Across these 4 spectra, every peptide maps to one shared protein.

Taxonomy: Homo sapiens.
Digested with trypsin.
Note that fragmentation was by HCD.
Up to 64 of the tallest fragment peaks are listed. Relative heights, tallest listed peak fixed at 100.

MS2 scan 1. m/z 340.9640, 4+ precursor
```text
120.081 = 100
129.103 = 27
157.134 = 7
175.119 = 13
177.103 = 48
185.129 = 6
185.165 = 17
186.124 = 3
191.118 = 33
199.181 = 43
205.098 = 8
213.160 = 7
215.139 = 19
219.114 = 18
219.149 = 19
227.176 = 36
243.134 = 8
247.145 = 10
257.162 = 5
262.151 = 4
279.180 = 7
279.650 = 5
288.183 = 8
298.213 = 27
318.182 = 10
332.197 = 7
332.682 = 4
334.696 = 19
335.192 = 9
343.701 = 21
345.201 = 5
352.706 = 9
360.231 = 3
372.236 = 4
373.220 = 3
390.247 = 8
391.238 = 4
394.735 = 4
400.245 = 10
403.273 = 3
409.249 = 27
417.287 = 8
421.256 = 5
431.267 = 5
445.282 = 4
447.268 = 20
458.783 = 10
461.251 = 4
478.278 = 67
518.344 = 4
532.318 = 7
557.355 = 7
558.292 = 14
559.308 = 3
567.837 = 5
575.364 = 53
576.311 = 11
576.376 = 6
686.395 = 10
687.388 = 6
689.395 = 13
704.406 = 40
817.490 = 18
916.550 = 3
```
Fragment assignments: 120.081: imm F; 129.103: y1-H2O+; 157.134: internal IA-CO; 185.129: internal IA; 185.165: internal VL-CO; 186.124: internal GK; 191.118: internal AF-CO; 199.181: a2+; 213.160: internal VL; 215.139: internal LE-CO; 219.114: internal AF; 219.149: internal FV-CO; 227.176: b2+; 243.134: internal LE; 247.145: internal FV; 279.180: y5-H2O++; 288.183: y5++; 298.213: b3+; 318.182: internal AFV; 332.197: internal IAF; 343.701: y6-H2O++; 352.706: y6++; 360.231: internal FVL; 372.236: y3-H2O+; 373.220: y3-NH3+; 390.247: y3+; 400.245: y7-H2O++; 409.249: y7++; 417.287: a4+; 431.267: internal IAFV; 445.282: b4+; 458.783: y8++; 518.344: y4+; 532.318: y9++; 557.355: y5-H2O+; 567.837: y10++; 575.364: y5+; 686.395: y6-H2O+; 704.406: y6+; 817.490: y7+; 916.550: y8+
Candidates, best first:
1) IIAFVLEGKRSK 99%

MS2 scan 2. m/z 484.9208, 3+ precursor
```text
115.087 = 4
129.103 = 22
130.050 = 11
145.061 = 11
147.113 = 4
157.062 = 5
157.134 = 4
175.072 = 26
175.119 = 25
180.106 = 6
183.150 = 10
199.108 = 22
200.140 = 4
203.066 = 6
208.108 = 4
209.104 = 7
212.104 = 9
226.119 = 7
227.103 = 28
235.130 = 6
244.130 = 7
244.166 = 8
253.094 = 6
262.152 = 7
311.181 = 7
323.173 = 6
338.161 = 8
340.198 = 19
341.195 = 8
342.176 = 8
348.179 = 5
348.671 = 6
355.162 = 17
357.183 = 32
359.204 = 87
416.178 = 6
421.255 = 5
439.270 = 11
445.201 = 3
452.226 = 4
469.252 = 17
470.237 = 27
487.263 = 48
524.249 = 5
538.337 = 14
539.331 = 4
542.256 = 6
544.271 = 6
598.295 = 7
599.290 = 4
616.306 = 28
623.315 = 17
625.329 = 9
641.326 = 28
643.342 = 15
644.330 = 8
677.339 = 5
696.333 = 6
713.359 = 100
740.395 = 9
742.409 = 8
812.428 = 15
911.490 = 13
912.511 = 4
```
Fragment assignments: 175.072: a2+; 175.119: y1+; 180.106: y3++; 199.108: internal PE-CO; 203.066: b2+; 212.104: internal PN; 226.119: internal QP; 227.103: internal PE; 235.130: y4-H2O++; 262.152: y2+; 340.198: internal PNK; 341.195: y3-H2O+; 342.176: y3-NH3+; 348.179: y6-H2O++; 348.671: y6-NH3++; 355.162: internal PEQ; 357.183: y6++; 359.204: y3+; 439.270: internal PNKV; 469.252: y4-H2O+; 470.237: y4-NH3+; 487.263: y4+; 524.249: b5-H2O+; 538.337: internal PNKVV; 542.256: b5+; 598.295: y5-H2O+; 616.306: y5+; 623.315: b6-H2O+; 641.326: b6+; 696.333: y6-NH3+; 713.359: y6+; 740.395: b7+; 812.428: y7+; 911.490: y8+
Candidates, best first:
1) DSPNKVVPEQPSR 99%

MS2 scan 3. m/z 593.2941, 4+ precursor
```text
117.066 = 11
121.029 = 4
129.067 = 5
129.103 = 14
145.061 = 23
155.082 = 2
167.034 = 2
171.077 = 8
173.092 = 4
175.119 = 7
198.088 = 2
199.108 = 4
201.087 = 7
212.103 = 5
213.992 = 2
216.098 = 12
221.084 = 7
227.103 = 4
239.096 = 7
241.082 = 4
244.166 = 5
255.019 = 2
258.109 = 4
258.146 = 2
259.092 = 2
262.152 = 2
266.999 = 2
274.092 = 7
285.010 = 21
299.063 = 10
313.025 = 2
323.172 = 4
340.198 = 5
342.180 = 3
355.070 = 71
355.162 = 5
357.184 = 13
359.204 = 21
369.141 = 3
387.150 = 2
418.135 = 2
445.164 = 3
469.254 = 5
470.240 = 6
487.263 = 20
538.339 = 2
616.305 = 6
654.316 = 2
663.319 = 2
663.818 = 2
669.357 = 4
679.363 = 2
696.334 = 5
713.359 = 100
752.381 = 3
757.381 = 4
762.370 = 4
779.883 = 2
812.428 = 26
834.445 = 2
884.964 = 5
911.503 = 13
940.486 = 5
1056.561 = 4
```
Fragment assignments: 117.066: a2+; 129.067: internal GA; 145.061: b2+; 173.092: internal AE-CO; 175.119: y1+; 198.088: b3-H2O+; 199.108: internal PE-CO; 201.087: internal AE; 212.103: internal PN; 216.098: b3+; 227.103: internal PE; 241.082: internal EE-H2O; 258.109: internal EQ; 259.092: internal EE; 262.152: y2+; 340.198: internal PNK; 342.180: y3-NH3+; 355.162: internal PEQ; 357.184: y6++; 359.204: y3+; 369.141: internal EEQ-H2O; 387.150: internal EEQ; 469.254: y4-H2O+; 470.240: y4-NH3+; 487.263: y4+; 538.339: internal PNKVV; 616.305: y5+; 669.357: y12++; 696.334: y6-NH3+; 713.359: y6+; 812.428: y7+; 834.445: y15++; 884.964: y16++; 911.503: y8+; 940.486: y17-NH3++
Candidates, best first:
1) SGAEEQTSKDSPNKVVPEQPSR 99%

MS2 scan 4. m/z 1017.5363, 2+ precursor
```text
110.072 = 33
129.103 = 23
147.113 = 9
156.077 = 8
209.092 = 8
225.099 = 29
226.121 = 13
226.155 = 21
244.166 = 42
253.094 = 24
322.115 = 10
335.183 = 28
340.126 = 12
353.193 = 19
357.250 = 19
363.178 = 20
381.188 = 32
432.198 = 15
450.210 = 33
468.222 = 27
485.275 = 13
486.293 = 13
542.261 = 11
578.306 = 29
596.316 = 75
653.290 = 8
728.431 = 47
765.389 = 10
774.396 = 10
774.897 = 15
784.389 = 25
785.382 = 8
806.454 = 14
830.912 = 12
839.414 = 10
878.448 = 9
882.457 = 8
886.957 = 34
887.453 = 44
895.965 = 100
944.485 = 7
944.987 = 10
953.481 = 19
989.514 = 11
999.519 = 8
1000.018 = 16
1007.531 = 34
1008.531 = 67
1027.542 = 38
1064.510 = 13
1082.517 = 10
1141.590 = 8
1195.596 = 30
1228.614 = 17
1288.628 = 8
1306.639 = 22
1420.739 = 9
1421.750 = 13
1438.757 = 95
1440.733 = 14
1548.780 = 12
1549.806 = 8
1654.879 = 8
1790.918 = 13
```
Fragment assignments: 110.072: imm H; 129.103: y1-H2O+; 147.113: y1+; 225.099: internal HS; 226.121: b2-H2O+; 226.155: y2-H2O+; 244.166: y2+; 253.094: internal DH; 322.115: internal DHS-H2O; 340.126: internal DHS; 353.193: a3+; 357.250: y3+; 363.178: b3-H2O+; 381.188: b3+; 450.210: b4-H2O+; 468.222: b4+; 485.275: internal NKEL; 486.293: y4+; 542.261: internal PSDNK; 578.306: b5-H2O+; 596.316: b5+; 728.431: y6+; 774.897: b14++; 806.454: b7+; 839.414: b15++; 886.957: b16-H2O++; 887.453: b16-NH3++; 895.965: b16++; 944.485: b17++; 944.987: b17++ M+1; 953.481: y17++; 989.514: b9-H2O+; 1007.531: b9+; 1008.531: prec-H2O++; 1027.542: y9+; 1141.590: y10+; 1228.614: y11+; 1288.628: b12-H2O+; 1306.639: b12+; 1420.739: y13-H2O+; 1421.750: y13-H2O+ M+1; 1438.757: y13+; 1548.780: b14+; 1790.918: b16+
Candidates, best first:
1) KDHSKPISNPSDNKELPK 99%

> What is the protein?
Trans-Golgi network integral membrane protein 2 (TGOLN2, O43493).

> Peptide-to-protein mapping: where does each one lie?
SGAEEQTSKDSPNKVVPEQPSR (238-259), DSPNKVVPEQPSR (247-259), KDHSKPISNPSDNKELPK (260-277), IIAFVLEGKRSK (409-420).

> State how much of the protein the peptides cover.
The coverage comes to 52 of 437 residues, or 12%.